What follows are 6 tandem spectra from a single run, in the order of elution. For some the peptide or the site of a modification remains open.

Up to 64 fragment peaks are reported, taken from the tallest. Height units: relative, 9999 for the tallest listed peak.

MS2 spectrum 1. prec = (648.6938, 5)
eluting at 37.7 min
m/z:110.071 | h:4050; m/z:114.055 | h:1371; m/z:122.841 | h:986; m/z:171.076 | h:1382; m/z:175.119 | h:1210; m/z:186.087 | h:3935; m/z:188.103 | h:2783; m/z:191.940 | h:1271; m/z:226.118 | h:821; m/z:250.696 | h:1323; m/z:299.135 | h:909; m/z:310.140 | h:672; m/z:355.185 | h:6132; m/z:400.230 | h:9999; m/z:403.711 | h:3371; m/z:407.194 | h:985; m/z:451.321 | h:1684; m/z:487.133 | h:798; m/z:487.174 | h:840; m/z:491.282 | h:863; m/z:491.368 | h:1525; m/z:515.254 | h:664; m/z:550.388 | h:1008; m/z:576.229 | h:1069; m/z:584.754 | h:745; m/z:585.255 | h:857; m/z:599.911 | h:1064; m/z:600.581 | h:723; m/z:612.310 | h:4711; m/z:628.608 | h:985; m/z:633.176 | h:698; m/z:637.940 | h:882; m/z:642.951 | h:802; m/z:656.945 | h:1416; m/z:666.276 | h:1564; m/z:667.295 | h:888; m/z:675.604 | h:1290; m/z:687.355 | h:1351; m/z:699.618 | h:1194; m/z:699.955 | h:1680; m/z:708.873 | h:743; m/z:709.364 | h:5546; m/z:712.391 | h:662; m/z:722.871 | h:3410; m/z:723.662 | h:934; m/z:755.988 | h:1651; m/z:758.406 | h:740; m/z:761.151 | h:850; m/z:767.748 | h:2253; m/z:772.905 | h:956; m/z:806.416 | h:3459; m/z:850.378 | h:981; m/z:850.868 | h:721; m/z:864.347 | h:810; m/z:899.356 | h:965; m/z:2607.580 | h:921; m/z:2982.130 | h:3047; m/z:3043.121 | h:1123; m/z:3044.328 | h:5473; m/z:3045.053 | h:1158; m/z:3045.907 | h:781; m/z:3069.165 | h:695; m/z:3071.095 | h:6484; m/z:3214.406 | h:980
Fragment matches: 175.119 y1, 400.230 y3, 515.254 y4, 612.310 y5, 709.364 y6, 355.185 y6^2+, 806.416 y7, 403.711 y7^2+, 114.055 b1, 171.076 b2, 299.135 b3, 675.604 b18^3+, 755.988 b21^3+, 584.754 b12-H3PO4^2+, 186.087 int GQ, 226.118 int QP, 310.140 int PPD, 407.194 int PPPD, 110.071 immonium H, 585.255 b12-H3PO4^2+ M+1
Ranked matches:
* [+42.0106]-AGQPSHMPHGGS[+79.9663]PNHLC[+57.0215]HALGPAPPPDPQR: 45%
* [+42.0106]-AGQPS[+79.9663]HMPHGGSPNHLC[+57.0215]HALGPAPPPDPQR: 40%
These differ only in where the modification sits.
Measured neutral mass: 3238.433 Da

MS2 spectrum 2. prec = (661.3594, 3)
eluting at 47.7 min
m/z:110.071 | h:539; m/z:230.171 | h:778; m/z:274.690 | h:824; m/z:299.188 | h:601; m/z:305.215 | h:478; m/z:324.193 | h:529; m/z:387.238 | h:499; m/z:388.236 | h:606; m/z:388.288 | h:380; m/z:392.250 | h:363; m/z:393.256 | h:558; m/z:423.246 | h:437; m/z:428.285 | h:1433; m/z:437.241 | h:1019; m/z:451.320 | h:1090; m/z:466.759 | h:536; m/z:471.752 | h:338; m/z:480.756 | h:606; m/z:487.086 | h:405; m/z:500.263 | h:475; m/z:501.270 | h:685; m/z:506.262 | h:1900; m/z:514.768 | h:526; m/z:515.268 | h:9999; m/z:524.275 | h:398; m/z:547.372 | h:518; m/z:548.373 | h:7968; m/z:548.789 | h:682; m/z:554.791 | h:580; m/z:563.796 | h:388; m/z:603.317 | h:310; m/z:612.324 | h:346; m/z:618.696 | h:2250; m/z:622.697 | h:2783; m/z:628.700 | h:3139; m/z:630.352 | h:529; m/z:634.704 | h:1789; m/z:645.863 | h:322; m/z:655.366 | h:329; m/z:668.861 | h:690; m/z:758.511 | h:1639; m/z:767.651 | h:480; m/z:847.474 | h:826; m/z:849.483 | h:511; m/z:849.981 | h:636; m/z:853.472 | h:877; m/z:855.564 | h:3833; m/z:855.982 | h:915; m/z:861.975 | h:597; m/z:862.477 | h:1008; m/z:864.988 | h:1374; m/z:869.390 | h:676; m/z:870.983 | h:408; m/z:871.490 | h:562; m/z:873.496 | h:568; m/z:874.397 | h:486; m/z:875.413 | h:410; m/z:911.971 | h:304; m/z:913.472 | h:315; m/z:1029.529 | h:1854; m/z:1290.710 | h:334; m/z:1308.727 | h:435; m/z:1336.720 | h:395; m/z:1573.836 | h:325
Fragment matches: 451.320 y1, 548.373 y2, 274.690 y2^2+, 758.511 y4, 855.564 y5, 428.285 y5^2+, 324.193 b3^2+, 437.241 b5^2+, 480.756 b6^2+, 630.352 b3-NH3, 471.752 b6-H2O^2+, 1029.529 b7-H3PO4, 515.268 b7-H3PO4^2+, 563.796 b8-H3PO4^2+, 612.324 b9-H3PO4^2+, 1336.720 b10-H3PO4, 668.861 b10-H3PO4^2+, 628.700 p-H3PO4^3+, 305.215 intact tag
Ranked matches:
* [+304.2071]-GREPESS[+79.9663]PPLPK[+304.2071]: 80%
* [+304.2071]-GREPES[+79.9663]SPPLPK[+304.2071]: 20%
These differ only in where the modification sits.
Measured neutral mass: 1981.056 Da

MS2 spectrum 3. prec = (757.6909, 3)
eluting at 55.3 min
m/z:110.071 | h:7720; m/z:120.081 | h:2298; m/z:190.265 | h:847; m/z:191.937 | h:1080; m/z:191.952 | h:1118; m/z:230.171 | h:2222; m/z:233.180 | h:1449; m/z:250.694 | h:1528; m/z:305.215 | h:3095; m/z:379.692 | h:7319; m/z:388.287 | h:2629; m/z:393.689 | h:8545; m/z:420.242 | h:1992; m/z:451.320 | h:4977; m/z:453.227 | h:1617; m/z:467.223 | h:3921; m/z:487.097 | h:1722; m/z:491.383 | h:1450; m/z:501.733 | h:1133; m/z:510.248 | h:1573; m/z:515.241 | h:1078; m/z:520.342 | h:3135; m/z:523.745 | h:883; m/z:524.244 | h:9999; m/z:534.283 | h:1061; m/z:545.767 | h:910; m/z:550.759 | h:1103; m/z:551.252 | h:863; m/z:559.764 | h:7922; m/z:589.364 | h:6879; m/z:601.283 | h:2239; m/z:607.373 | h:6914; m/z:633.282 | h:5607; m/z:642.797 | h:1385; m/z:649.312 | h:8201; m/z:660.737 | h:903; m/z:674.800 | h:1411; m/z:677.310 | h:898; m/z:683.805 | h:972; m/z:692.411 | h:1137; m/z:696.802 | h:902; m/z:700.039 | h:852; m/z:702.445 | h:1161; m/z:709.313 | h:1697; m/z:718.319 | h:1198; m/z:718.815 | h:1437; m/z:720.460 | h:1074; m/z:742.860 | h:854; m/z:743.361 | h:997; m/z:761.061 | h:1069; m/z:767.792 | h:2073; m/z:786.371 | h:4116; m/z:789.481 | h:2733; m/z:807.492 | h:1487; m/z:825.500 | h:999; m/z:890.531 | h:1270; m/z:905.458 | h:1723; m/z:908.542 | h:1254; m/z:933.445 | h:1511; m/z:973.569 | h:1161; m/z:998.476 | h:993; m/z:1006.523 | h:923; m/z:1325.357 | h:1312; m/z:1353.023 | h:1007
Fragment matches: 451.320 y1, 1006.523 y6, 743.361 y10^2+, 420.242 b1, 534.283 b2, 649.312 b3, 786.371 b4, 393.689 b4^2+, 933.445 b5, 467.223 b5^2+, 524.244 b6^2+, 559.764 b7^2+, 633.282 b8^2+, 683.805 b9^2+, 520.342 y2-H3PO4, 607.373 y3-H3PO4, 720.460 y4-H3PO4, 807.492 y5-H3PO4, 908.542 y6-H3PO4, 515.241 b6-H2O^2+, 550.759 b7-H2O^2+, 551.252 b7-NH3^2+, 674.800 b9-H2O^2+, 718.319 b10-H2O^2+, 718.815 b10-NH3^2+, 110.071 immonium H, 120.081 immonium F, 305.215 intact tag
Ranked matches:
* [+304.2071]-DNDHFNAM[+15.9949]TSLSS[+79.9663]K[+304.2071]: 95%
Chemical formula: C80[13C]14H150N21[15N]4O35PS | Calculated monoisotopic mass: 2270.0536 Da | Measured neutral mass: 2270.051 Da

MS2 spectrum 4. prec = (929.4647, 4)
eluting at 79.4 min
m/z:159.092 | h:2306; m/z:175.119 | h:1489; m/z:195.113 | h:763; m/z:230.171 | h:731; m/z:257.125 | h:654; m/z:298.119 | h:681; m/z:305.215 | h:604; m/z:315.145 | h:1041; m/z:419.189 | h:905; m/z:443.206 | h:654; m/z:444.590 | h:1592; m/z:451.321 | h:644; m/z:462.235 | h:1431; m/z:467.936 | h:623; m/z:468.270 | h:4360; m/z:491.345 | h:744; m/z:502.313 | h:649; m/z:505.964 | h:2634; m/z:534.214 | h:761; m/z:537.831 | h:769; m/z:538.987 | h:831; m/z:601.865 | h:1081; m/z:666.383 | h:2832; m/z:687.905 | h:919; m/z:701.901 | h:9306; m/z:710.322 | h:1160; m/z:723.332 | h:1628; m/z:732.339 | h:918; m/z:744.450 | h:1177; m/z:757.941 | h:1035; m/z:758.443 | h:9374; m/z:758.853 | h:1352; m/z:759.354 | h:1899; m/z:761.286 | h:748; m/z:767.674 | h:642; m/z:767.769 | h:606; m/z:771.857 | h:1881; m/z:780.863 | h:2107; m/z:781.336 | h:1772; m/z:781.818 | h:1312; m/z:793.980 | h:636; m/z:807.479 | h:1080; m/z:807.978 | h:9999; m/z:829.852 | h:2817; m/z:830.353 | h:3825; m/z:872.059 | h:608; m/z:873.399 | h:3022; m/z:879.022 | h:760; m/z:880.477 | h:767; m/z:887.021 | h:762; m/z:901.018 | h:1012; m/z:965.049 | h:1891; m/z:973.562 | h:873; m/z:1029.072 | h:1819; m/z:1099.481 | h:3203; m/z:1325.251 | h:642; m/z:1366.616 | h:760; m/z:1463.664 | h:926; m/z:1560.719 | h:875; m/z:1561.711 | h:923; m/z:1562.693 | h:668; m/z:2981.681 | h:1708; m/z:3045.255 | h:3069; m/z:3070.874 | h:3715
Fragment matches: 175.119 y1, 419.189 y3, 534.214 y4, 873.399 y7, 1099.481 y9, 829.852 y14^2+, 502.313 b3^2+, 537.831 b4^2+, 601.865 b5^2+, 666.383 b6^2+, 444.590 b6^3+, 701.901 b7^2+, 468.270 b7^3+, 758.443 b8^2+, 505.964 b8^3+, 807.978 b9^2+, 538.987 b9^3+, 901.018 b10^2+, 965.049 b11^2+, 1029.072 b12^2+, 1366.616 y12-H3PO4, 1463.664 y13-H3PO4, 732.339 y13-H3PO4^2+, 1560.719 y14-H3PO4, 780.863 y14-H3PO4^2+, 195.113 int PP, 257.125 int QQ, 315.145 int WQ, 443.206 int WQQ, 159.092 immonium W, 305.215 intact tag, 830.353 y14^2+ M+1, 1561.711 y14-H3PO4 M+1
Ranked matches:
* [+304.2071]-K[+304.2071]EHAQEAIVWQQPPPTS[+79.9663]PEPLEDEDR: 90%
* [+304.2071]-K[+304.2071]EHAQEAIVWQQPPPT[+79.9663]SPEPLEDEDR: 10%
These differ only in where the modification sits.
Chemical formula: C148[13C]14H251N38[15N]4O55P | Calculated monoisotopic mass: 3713.8224 Da | Measured neutral mass: 3713.830 Da

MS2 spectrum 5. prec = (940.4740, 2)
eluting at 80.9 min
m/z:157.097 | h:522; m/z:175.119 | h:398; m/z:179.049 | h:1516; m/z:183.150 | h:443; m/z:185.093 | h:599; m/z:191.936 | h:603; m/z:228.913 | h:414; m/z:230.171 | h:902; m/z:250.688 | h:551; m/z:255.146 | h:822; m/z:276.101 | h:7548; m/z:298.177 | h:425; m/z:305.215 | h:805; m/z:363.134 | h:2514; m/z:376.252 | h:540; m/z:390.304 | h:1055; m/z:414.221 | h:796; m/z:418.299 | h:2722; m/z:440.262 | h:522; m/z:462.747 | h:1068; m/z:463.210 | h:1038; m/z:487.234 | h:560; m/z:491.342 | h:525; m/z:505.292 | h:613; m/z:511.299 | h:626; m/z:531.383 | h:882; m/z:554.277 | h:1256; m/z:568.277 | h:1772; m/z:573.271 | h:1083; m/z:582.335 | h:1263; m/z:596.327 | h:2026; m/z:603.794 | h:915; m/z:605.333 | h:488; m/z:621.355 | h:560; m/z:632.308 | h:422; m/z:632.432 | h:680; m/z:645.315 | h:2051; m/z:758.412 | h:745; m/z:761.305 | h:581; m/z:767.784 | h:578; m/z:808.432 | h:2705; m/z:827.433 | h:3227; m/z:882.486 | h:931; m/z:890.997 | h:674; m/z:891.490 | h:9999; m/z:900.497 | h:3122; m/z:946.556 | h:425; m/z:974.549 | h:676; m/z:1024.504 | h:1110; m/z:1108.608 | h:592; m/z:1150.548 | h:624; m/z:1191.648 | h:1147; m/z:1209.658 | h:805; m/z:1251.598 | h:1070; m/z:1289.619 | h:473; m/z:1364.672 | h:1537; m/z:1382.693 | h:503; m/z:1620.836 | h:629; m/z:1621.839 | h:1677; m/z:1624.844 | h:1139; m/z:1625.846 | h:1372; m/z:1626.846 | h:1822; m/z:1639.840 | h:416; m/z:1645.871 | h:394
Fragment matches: 175.119 y1, 440.262 y4, 511.299 y5, 582.335 y6, 808.432 y8, 1024.504 y10, 418.299 b1, 531.383 b2, 632.432 b3, 255.146 y2-NH3, 1150.548 y12-H3PO4, 1251.598 y13-H3PO4, 1364.672 y14-H3PO4, 974.549 b7-H3PO4, 390.304 a1, 891.490 p-H3PO4^2+, 305.215 intact tag
Ranked matches:
* [+304.2071]-ILTGS[+79.9663]SEPEAAPAPR: 90%
* [+304.2071]-ILTGSS[+79.9663]EPEAAPAPR: 5%
These differ only in where the modification sits.
Chemical formula: C72[13C]7H132N19[15N]2O29P | Calculated monoisotopic mass: 1878.9413 Da | Measured neutral mass: 1878.933 Da

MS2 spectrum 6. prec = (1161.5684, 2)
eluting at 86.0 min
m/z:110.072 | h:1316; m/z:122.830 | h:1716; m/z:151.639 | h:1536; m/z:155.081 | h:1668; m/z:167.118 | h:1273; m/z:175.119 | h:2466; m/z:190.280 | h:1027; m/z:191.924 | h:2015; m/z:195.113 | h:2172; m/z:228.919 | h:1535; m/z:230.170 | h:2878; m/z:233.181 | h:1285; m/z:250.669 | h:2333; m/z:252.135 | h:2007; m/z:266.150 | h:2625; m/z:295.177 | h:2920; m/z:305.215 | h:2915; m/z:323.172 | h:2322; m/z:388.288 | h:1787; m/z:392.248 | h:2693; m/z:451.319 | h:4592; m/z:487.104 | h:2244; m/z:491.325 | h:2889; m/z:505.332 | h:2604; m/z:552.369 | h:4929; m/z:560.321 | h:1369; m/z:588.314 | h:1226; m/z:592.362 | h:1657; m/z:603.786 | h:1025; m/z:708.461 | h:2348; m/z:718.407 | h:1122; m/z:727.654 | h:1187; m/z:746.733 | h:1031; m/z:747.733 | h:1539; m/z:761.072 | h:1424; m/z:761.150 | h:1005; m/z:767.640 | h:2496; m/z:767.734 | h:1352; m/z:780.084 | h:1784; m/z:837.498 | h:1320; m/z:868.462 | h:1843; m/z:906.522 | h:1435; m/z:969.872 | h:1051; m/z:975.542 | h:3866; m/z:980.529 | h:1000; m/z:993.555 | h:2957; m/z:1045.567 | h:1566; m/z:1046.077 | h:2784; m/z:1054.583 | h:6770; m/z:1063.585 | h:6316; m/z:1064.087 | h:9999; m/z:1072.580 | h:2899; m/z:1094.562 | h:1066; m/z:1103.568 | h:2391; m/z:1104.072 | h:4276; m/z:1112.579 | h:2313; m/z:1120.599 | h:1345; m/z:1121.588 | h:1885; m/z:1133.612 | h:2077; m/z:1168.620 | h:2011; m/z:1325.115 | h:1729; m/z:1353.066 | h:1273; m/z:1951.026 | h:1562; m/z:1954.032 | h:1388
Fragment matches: 451.319 y1, 552.369 y2, 708.461 y4, 837.498 y5, 392.248 b1, 505.332 b2, 592.362 b3, 906.522 y6-H3PO4, 993.555 y7-H3PO4, 718.407 b5-H3PO4, 1133.612 b9-H3PO4, 1112.579 p-H3PO4^2+, 305.215 intact tag
Ranked matches:
* [+304.2071]-SLSGS[+79.9663]TNTVSS[+79.9663]EGVTK[+304.2071]: 65%
* [+304.2071]-SLSGST[+79.9663]NTVSS[+79.9663]EGVTK[+304.2071]: 20%
* [+304.2071]-SLSGSTNT[+79.9663]VSS[+79.9663]EGVTK[+304.2071]: 10%
These differ only in where the modification sits.
Measured neutral mass: 2321.122 Da

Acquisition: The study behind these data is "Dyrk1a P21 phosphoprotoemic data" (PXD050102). The material is from Mus musculus. Sample conditions: material: whole brain; time: postnatal day 21; extract: phosphopeptide immunoaffinity enrichment. Digestion protease: trypsin. These are HCD spectra acquired on Orbitrap Fusion.